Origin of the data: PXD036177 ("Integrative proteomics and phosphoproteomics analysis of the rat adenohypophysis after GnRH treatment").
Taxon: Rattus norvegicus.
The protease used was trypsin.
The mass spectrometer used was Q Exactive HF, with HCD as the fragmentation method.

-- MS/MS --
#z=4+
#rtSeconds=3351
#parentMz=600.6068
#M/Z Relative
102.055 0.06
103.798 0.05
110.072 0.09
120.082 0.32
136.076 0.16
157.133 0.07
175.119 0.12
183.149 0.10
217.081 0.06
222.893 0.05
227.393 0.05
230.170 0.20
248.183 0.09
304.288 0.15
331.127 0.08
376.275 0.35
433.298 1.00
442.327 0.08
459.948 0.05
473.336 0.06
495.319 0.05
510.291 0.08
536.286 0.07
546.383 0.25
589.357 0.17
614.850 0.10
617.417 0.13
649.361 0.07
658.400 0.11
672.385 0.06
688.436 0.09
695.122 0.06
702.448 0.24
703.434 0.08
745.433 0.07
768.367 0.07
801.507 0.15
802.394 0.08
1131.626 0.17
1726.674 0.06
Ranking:
- [TMT6plex]-IVM[Oxidation]LVSENPLLADAAALGK[TMT6plex] - 0.99
Modifications: a TMT 6/10/11-plex tag on the N-terminus, oxidation on M3 and a TMT 6/10/11-plex tag on K19
Formula: C102[13C]8H189N23[15N]2O31S
Calculated mass: 2398.3911 Da
Explained intensity: 57%
Neutral mass: 2398.398 Da
Order not shown by the fragments: I1-V2, S6-N8, P9-A15
Fragment assignments: 102.06 = imm. E, 217.08 = SE internal, 230.17 = cleaved tag, 331.13 = SEN internal, 376.28 = y1, 433.30 = y2, 442.33 = b2, 510.29 = PLLAD internal, 546.38 = y3, 589.36 = b3, 617.42 = y4, 702.45 = b4, 801.51 = b5, 1131.63 = b8